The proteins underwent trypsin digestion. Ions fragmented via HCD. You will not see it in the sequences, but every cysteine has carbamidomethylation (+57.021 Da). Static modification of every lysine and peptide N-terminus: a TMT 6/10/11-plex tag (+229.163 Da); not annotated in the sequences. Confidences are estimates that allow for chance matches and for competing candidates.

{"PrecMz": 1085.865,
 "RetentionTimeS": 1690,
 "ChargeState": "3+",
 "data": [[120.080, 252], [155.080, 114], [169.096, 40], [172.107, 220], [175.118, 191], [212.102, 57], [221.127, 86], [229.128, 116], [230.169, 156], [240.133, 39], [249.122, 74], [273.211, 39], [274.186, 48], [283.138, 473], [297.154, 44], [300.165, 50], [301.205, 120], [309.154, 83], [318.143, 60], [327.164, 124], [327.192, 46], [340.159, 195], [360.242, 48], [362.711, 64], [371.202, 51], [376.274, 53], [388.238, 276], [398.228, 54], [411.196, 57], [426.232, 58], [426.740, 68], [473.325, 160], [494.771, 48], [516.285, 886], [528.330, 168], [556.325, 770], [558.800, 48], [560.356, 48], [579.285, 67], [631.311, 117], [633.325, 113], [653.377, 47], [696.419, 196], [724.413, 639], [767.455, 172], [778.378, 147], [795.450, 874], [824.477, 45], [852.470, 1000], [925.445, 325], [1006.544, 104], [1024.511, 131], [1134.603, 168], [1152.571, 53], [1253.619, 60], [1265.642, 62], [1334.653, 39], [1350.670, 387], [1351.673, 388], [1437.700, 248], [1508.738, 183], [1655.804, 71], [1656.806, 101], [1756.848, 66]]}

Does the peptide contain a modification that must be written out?
No, there is none to report.

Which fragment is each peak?
175.118 y1, 274.186 y2, 516.285 y5, 631.311 y6, 778.378 y7, 925.445 y8, 1024.511 y9, 1152.571 y10, 1253.619 y11, 1350.670 y12, 1437.700 y13, 1508.738 y14, 1655.804 y15, 1756.848 y16, 301.205 b1, 388.238 b2, 556.325 b4, 653.377 b5, 724.413 b6, 795.450 b7, 852.470 b8, 1006.544 b10, 1134.603 b11, 1265.642 b12, 371.202 y3-17, 1334.653 b13-18, 273.211 a1, 360.242 a2, 528.330 a4, 696.419 a6, 767.455 a7, 824.477 a8, 155.080 int. GP, 169.096 int. PA, 212.102 int. GPG, 221.127 int. FT-28, 240.133 int. APA, 249.122 int. FT, 283.138 int. PGQ, 297.154 int. PAAG, 309.154 int. PTQ-18, 327.164 int. PTQ, 340.159 int. GPGQ, 426.232 int. PTQV, 120.080 Imm-F, 230.169 intact tag, 1351.673 y12 isotope, 1656.806 y15 isotope

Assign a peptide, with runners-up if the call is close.
ASPAPAAGPGQMSFTFASPTQVFFDGANVR
Confidence: 99%

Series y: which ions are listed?
y1, y2, y5, y6, y7, y8, y9, y10, y11, y12, y13, y14, y15 and y16.

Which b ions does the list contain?
b1, b2, b4, b5, b6, b7, b8, b10, b11 and b12.